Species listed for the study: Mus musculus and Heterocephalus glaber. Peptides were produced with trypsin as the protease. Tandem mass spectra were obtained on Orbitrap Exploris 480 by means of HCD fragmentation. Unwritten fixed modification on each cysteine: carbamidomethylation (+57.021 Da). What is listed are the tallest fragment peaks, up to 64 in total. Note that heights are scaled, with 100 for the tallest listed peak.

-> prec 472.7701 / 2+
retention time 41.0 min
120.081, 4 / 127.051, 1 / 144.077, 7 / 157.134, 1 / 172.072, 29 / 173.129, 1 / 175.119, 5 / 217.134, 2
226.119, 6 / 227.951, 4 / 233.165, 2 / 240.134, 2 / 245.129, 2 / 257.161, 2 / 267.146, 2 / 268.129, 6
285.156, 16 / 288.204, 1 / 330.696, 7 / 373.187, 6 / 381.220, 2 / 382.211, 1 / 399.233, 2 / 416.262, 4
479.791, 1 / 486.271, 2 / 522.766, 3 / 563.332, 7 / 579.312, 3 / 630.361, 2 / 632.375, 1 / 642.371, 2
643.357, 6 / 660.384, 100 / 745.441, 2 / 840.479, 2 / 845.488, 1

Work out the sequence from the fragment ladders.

The precursor has m/z 472.7701 and charge 2+, which gives a neutral mass of 943.526 Da.

We read the y series from the C-terminus, starting from water plus a proton (19.018):
y1 175.119: +156.101 = R
y2 288.204: +113.085 = L/I
y3 416.262: +128.058 = Q
y4 563.332: +147.070 = F
y5 660.384: +97.052 = P
The gap from the last y ion to the whole peptide (MH+) is 284.15, which corresponds to possibly Q + R (order not shown)

From the N-terminus, the b series, with one proton (1.007) as its origin:
b2 172.072: +171.065 = possibly G + N (order not shown)
b3 285.156: +113.084 = L/I
b4 382.211: +97.055 = P

Result: (171.065 Da)LPFQLR, incomplete where a mass is shown. L = Leu or Ile.

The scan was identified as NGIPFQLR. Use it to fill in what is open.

171.065: NG, 171.064 by calculation
Total: 943.524 Da calculated, 943.526 Da from the precursor.

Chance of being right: 99%
Fragment annotation: 120.081 (imm F), 144.077 (a(2)), 172.072 (b(2)), 175.119 (y(1)), 217.134 (internal-PF-CO), 245.129 (internal-PF), 257.161 (a(3)), 267.146 (b(3)-H2O), 268.129 (b(3)-NH3), 285.156 (b(3)), 288.204 (y(2)), 330.696 (y(5)^2), 373.187 (internal-PFQ), 382.211 (b(4)), 399.233 (y(3)-NH3), 416.262 (y(3)), 486.271 (internal-IPFQ), 563.332 (y(4)), 643.357 (y(5)-NH3), 660.384 (y(5))